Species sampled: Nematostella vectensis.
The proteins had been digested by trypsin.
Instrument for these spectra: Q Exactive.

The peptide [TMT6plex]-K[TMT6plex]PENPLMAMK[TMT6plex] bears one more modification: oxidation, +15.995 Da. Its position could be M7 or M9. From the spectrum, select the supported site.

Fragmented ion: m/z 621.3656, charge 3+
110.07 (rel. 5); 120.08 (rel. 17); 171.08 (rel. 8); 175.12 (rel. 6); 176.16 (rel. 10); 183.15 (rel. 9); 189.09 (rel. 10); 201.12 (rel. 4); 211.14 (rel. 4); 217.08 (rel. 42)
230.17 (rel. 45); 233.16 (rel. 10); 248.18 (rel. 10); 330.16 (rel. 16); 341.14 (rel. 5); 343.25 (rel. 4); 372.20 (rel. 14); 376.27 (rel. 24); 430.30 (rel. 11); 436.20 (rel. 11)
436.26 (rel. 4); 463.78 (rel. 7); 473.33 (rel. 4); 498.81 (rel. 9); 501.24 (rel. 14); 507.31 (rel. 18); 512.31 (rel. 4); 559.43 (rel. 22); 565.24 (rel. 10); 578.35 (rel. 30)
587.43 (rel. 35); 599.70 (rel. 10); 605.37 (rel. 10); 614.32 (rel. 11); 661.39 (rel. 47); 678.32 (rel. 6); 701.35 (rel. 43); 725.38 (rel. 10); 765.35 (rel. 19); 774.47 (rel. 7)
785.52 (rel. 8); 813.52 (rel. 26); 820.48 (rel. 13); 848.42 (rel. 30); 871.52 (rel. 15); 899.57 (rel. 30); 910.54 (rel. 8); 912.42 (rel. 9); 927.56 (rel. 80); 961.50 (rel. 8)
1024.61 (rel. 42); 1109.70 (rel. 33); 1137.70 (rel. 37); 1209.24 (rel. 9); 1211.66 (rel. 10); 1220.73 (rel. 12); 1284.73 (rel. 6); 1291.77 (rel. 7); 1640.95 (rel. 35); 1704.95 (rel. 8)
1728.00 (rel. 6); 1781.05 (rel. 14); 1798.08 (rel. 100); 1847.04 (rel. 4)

The modification is on M7: [TMT6plex]-K[TMT6plex]PENPLM[Oxidation]AMK[TMT6plex]. The fragment evidence, y2 at 507.31, y3 at 578.35 and b7 at 1284.73, agrees with M7 but not with M9.

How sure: 0.99
Assigned peaks:
| m/z | ion |
|---|---|
| 927.56 | b4 |
| 661.39 | y4-CH4SO |
| 230.17 | cleaved tag |
| 1024.61 | b5 |
| 1137.70 | b6 |
| 587.43 | b1 |
| 1109.70 | a6 |
| 578.35 | y3 |
| 899.57 | a4 |
| 813.52 | b3 |
| 376.27 | y1 |
| 559.43 | a1 |
| 507.31 | y2 |
| 871.52 | y6-CH4SO |
| 1220.73 | b7-CH4SO |
| 725.38 | y4 |
| 1211.66 | y9-CH4SO |
| 910.54 | b4-NH3 |
| 785.52 | a3 |
| 1291.77 | b8-CH4SO |
| 774.47 | y5-CH4SO |
| 1284.73 | b7 |
| 341.14 | internal PEN |